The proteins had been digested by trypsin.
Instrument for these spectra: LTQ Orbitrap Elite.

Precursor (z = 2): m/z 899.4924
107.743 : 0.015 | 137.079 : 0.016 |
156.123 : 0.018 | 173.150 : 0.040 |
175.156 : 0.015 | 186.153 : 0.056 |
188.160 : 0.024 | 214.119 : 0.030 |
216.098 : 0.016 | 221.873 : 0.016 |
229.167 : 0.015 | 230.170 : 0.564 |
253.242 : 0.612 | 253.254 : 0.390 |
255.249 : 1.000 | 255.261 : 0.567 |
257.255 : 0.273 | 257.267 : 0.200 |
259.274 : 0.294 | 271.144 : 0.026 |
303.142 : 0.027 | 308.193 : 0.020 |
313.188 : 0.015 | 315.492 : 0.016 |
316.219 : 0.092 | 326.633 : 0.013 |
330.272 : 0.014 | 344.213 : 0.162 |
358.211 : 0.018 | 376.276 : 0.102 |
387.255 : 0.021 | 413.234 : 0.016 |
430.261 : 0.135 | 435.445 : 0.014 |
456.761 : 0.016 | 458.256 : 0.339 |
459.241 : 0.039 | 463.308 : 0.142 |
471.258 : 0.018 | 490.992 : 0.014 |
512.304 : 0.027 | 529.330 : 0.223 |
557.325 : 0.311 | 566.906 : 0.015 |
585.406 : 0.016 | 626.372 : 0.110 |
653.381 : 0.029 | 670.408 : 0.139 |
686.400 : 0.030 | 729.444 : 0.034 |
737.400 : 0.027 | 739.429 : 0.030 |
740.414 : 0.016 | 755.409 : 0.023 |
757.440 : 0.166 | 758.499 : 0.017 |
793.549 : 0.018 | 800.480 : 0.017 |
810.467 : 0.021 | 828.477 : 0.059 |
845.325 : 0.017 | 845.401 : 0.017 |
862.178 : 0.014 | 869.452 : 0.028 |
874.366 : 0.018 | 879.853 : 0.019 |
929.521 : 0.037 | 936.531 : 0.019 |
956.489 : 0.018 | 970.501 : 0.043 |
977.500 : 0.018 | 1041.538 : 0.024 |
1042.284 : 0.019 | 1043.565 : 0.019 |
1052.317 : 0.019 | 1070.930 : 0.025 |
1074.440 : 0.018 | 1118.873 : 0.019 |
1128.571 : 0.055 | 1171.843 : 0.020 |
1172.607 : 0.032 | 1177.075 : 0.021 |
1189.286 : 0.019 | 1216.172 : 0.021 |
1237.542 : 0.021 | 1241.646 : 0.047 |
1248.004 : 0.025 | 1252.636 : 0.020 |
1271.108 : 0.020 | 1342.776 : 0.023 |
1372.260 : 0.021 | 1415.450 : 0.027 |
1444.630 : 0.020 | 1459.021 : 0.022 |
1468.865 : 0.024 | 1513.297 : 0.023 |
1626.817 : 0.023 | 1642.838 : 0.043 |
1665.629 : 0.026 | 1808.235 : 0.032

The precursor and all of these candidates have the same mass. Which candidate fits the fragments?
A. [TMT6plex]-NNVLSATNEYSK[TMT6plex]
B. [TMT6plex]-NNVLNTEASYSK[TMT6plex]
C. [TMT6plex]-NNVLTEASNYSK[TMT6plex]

Best fit: A
Matched b and y ion counts: 18 for A, 10 for B and 11 for C.

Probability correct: 99%
Annotation: 230.170 cleaved tag; 316.219 a1; 344.213 b1; 376.276 y1; 430.261 a2; 458.256 b2; 463.308 y2; 529.330 a3; 557.325 b3; 626.372 y3; 653.381 b4-NH3; 670.408 b4; 729.444 a5; 737.400 y4-H2O; 739.429 b5-H2O; 740.414 b5-NH3; 755.409 y4; 757.440 b5; 800.480 a6; 810.467 b6-H2O; 828.477 b6; 869.452 y5; 929.521 b7; 970.501 y6; 1041.538 y7; 1043.565 b8; 1128.571 y8; 1172.607 b9; 1241.646 y9